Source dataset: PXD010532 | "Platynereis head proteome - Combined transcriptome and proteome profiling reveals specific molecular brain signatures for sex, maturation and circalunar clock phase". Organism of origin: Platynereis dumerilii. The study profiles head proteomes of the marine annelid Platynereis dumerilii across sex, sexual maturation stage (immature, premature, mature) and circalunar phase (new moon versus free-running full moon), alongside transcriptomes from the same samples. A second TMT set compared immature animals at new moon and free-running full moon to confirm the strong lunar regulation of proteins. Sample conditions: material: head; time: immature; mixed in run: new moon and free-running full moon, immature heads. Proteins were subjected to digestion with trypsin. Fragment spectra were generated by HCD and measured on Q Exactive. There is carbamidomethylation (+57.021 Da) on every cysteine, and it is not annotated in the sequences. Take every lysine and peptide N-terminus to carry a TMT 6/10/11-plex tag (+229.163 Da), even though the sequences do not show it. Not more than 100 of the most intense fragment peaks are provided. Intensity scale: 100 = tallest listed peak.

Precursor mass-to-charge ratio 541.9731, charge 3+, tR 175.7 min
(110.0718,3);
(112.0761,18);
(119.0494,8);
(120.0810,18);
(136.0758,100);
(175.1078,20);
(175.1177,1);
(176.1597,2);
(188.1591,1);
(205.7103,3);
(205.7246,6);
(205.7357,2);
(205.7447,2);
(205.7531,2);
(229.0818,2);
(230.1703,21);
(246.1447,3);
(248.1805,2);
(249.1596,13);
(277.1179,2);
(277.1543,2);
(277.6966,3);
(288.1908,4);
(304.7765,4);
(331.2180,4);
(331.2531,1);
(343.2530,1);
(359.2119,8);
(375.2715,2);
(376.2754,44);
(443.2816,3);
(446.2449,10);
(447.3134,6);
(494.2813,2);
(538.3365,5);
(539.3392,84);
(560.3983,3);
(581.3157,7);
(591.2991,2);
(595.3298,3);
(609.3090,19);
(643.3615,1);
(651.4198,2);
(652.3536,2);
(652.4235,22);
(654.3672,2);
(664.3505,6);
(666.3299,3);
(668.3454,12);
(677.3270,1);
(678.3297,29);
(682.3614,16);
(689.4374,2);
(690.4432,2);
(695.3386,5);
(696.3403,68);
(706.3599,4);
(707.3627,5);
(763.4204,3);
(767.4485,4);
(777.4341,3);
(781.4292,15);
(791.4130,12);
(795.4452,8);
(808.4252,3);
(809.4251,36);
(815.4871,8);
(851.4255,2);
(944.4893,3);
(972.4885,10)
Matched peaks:
m/z 376.2754: y1
m/z 539.3392: y2
m/z 652.4235: y3
m/z 815.4871: y4
m/z 359.2119: b1
m/z 446.2449: b2
m/z 609.3090: b3
m/z 696.3403: b4
m/z 809.4251: b5
m/z 972.4885: b6
m/z 591.2991: b3-H2O
m/z 678.3297: b4-H2O
m/z 791.4130: b5-H2O
m/z 331.2180: a1
m/z 581.3157: a3
m/z 668.3454: a4
m/z 781.4292: a5
m/z 944.4893: a6
m/z 249.1596: internal IY-CO
m/z 277.1543: internal IY
m/z 136.0758: Y immonium
m/z 230.1703: cleaved tag
ID: ESYSIYIYK
Chance of being right: 99%
PTMs: only the fixed ones; Elemental formula: C72[13C]8H120N12[15N]2O21; Bonds covered: 8 of 8; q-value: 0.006; Measured neutral mass: 1622.897 Da; Residues the ladder does not order: none